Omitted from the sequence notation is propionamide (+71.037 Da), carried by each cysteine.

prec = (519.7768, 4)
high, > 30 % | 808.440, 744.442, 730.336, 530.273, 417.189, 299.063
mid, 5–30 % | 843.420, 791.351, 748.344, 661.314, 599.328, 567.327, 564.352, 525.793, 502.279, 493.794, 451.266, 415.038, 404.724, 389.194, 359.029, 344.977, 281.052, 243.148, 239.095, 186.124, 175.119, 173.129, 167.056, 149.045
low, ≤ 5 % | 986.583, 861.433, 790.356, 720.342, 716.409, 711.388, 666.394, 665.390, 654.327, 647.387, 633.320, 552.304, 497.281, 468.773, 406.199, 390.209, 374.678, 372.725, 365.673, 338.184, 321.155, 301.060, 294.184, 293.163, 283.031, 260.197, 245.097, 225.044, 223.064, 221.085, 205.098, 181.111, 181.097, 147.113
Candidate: EPAHLMSLFGGKPM[Oxidation]IIYR
Conf.: 0.99
Elemental formula: C95H150N24O24S2 | Monoisotopic mass: 2075.0696 Da | Explained intensity: 47% | Bond coverage: 10 of 17 | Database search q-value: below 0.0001 | Protein's organism: Bos taurus
Fragment assignments: 175.12 [y_1], 338.18 [y_2], 451.27 [y_3], 564.35 [y_4], 711.39 [y_5], 808.44 [y_6], 404.72 [y_6^2+], 468.77 [y_7^2+], 497.28 [y_8^2+], 525.79 [y_9^2+], 599.33 [y_10^2+], 321.16 [y_2-NH3], 647.39 [y_5-CH4SO], 744.44 [y_6-CH4SO], 372.73 [y_6-CH4SO^2+], 986.58 [y_9-CH4SO], 493.79 [y_9-CH4SO^2+], 567.33 [y_10-CH4SO^2+], 417.19 [b_4-H2O], 530.27 [b_5-H2O], 661.31 [b_6-H2O], 748.34 [b_7-H2O], 374.68 [b_7-H2O^2+], 861.43 [b_8-H2O], 243.15 [int GGK]

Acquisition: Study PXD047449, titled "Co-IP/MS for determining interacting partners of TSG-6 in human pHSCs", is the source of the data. The sample was obtained from Homo sapiens. Experimental condition: material: primary hepatic stellate cells; treatment: vehicle (PBS); time: 1 h; extract: anti-His tag co-immunoprecipitation. The enzyme used for digestion was trypsin. Instrument: Orbitrap Fusion, HCD.